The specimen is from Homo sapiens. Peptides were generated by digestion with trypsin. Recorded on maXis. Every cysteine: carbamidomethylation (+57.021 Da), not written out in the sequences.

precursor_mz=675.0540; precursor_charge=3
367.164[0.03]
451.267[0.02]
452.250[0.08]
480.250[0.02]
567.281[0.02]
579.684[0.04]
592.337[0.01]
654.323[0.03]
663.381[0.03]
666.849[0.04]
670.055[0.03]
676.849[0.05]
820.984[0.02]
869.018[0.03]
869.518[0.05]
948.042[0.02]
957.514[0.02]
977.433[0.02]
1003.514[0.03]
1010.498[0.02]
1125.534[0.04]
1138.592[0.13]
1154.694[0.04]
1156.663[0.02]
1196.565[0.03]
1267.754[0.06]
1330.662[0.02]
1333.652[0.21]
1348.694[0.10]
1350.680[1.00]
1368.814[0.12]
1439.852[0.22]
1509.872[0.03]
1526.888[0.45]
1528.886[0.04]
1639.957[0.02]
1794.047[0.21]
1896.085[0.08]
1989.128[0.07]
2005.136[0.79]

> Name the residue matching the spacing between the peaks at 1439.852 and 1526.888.
Delta = 87.036; match: serine (S) (residue mass 87.032).

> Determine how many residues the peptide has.
19 residues.

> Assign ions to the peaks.
y14+ (1526.89); y13+ (1439.85); y17+ (1794.05); y12+ (1368.81); y11+ (1267.75); y16++ isotope (869.52); y10+ (1154.69); b4-NH3+ (367.16); y14-NH3+ (1509.87); y16++ (869.02); b6-NH3+ (567.28); y15+ (1639.96); y18++ (948.04); b5-NH3+ (480.25)

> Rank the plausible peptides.
1) QTGPISATLVMTRPIKGPR [99%]

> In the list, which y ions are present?
y10, y11, y12, y13, y14, y15, y16, y17 and y18.

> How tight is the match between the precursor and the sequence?
A theoretical m/z of 675.0542 puts the error at -0.3 ppm.